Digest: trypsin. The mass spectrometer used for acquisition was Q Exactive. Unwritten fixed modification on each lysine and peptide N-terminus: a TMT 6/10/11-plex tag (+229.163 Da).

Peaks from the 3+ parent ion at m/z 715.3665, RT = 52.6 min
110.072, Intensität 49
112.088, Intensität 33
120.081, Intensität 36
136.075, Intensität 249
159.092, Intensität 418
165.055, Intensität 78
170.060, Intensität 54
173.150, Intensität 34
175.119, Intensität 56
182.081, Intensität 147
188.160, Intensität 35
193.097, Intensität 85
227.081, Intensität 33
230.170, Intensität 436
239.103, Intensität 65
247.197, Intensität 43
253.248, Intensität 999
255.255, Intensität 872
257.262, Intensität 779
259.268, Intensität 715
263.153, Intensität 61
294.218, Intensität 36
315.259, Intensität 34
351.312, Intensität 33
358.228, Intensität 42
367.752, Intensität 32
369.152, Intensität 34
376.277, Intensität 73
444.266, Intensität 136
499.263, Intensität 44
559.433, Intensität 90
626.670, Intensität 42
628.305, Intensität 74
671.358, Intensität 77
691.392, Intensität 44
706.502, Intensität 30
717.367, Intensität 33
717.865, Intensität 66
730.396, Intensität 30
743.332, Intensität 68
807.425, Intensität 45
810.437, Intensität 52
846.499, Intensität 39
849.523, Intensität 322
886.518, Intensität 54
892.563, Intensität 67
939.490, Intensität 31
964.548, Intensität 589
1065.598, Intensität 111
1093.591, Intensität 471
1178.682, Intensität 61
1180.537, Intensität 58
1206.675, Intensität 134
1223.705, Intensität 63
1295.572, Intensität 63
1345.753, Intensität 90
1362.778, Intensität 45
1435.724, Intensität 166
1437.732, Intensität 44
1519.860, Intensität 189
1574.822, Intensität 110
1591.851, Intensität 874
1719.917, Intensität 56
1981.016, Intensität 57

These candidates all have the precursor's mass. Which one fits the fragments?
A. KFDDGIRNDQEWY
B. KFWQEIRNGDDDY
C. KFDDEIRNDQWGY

C

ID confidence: high
Annotation:
112.088	immonium R-17
120.081	immonium F
136.075	immonium Y
159.092	immonium W
182.081	y1
230.170	cleaved tag
239.103	y2
294.218	b1^2
367.752	b2^2
499.263	internal-IRND
559.433	a1
706.502	a2
730.396	b8-17^2
849.523	b3
964.548	b4
1065.598	a5
1093.591	b5
1178.682	a6
1180.537	y9
1206.675	b6
1295.572	y10
1345.753	b7-17
1362.778	b7
1574.822	b9-17
1591.851	b9
1719.917	b10